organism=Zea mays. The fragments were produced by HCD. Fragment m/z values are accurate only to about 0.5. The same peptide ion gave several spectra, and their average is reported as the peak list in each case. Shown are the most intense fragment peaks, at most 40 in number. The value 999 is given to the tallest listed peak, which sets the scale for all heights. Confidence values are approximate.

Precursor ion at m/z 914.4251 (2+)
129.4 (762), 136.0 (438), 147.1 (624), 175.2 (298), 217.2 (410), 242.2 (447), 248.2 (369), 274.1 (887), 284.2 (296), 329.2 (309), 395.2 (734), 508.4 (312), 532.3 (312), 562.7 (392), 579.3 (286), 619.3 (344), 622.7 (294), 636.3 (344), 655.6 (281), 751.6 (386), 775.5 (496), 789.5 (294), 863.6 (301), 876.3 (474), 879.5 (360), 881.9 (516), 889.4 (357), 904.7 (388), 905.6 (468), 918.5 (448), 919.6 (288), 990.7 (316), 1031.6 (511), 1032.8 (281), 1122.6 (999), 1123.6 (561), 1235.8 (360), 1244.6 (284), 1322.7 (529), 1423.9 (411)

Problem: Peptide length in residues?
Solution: 16 residues.

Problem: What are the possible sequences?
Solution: SEGMTSLDQQDQLFTK - 99%

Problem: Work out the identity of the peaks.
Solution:
147.1	y1
217.2	b2
248.2	y2
274.1	b3
395.2	y3
508.4	y4
636.3	y5
751.6	y6
879.5	y7
905.6	p-H2O++
1122.6	y9
1123.6	y9 13C
1235.8	y10
1322.7	y11
1423.9	y12

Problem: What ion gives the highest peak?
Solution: m/z 1122.6: y9, the last 9 residues (DQQDQLFTK), charge 1+.